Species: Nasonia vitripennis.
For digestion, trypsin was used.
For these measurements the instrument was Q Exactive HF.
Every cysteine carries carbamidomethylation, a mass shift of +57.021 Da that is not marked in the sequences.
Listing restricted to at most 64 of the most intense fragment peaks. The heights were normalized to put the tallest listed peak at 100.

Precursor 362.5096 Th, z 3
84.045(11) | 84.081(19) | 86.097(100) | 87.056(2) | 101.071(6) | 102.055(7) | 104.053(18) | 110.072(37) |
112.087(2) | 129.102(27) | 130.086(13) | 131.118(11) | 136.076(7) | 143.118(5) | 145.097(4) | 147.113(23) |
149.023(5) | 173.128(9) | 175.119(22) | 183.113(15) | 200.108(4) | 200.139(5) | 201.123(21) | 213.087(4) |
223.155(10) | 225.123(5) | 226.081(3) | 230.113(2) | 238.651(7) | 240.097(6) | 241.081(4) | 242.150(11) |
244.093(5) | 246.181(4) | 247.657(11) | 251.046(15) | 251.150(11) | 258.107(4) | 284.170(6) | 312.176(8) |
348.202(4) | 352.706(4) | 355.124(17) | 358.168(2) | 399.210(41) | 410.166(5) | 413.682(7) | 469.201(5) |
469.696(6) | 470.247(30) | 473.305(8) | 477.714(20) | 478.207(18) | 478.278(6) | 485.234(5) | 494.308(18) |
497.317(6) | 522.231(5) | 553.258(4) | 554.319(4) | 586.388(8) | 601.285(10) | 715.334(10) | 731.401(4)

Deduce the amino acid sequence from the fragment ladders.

A precursor at m/z 362.5096 with charge 3+ means a neutral mass of 1084.507 Da.

y-ion series, C-terminus onward, starting at 19.018 (water plus a proton):
y1 175.119: +156.101 = R
y2 312.176: +137.057 = H
y3 399.210: +87.034 = S
y4 470.247: +71.037 = A
y5 601.285: +131.038 = M
y6 715.334: +114.049 = N
From: last y ion; to: whole peptide (MH+); difference: 370.18 = unidentified residues

Reading the b ions from the N-terminus, with a proton (1.007) as the start:
b2 242.150: +241.143 = maybe L/I + Q; order not shown
b4 485.234: +243.084 = maybe D + Q, or E + N, or G + W; order not shown

From b 242.150, y 715.334 and the neutral mass: 129.04 = E

From these steps alone: [241.143]ENMASHR.

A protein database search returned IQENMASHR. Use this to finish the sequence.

Gap 241.143 -> IQ (241.143)
Whole peptide: calculated 1084.508 Da, measured 1084.507.

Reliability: firm
Identified fragments: {"86.097": "Imm-L/I", "399.210": "y3", "110.072": "Imm-H", "470.247": "y4", "175.119": "y1", "477.714": "y8-H2O(2+)", "478.207": "y8-NH3(2+)", "104.053": "Imm-M", "84.045": "Imm-E-H2O", "242.150": "b2", "601.285": "y5", "715.334": "y6", "312.176": "y2", "102.055": "Imm-E", "413.682": "y7-H2O(2+)", "101.071": "Imm-Q", "240.097": "int(QE-H2O)", "485.234": "b4", "225.123": "b2-NH3", "244.093": "int(EN)", "258.107": "int(QE)", "200.108": "y3(2+)", "226.081": "int(EN-H2O)", "230.113": "int(QE-CO)", "87.056": "Imm-N", "112.087": "Imm-R-NH3", "358.168": "y6(2+)"}